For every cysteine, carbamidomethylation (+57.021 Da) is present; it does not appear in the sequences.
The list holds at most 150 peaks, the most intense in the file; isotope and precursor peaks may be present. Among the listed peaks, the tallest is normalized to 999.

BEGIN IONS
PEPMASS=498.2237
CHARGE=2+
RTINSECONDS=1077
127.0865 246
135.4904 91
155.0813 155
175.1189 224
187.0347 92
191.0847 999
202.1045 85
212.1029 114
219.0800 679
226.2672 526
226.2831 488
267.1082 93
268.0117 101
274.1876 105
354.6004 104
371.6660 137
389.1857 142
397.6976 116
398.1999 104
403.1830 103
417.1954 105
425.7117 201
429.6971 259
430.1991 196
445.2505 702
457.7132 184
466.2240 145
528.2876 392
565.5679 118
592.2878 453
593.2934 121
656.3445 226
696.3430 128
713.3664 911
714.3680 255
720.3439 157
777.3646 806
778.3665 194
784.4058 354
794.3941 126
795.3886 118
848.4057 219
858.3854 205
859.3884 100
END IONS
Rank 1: M[+15.9949]AGQM[+15.9949]GNVR
ID confidence: confident
Other possibilities: n/a
Theoretical neutral mass: 994.4324 Da; Intensity explained: 65%; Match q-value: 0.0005; Residues the ladder does not order: G6-N7
Peak labels:
m/z 191.0847: a2
m/z 713.3664: y7-CH4SO
m/z 777.3646: y7
m/z 445.2505: y4
m/z 219.0800: b2
m/z 592.2878: y5
m/z 528.2876: y5-CH4SO
m/z 784.4058: y8-CH4SO
m/z 714.3680: y7-CH4SO M+1
m/z 656.3445: y6-CH4SO
m/z 175.1189: y1
m/z 848.4057: y8
m/z 778.3665: y7 M+1
m/z 720.3439: y6
m/z 155.0813: b2-CH4SO
m/z 466.2240: prec-CH4SO++
m/z 389.1857: y7++
m/z 593.2934: y5 M+1
m/z 212.1029: b3-CH4SO
m/z 274.1876: y2

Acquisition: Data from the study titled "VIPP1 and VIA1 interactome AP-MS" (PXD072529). Organisms in this study: Synechocystis sp. PCC 6803 and Chlamydomonas reinhardtii. Sample conditions: extract: co-immunoprecipitation eluate, in-gel trypsin digest. The protein sample was treated with trypsin for digestion. Fragmentation type: HCD.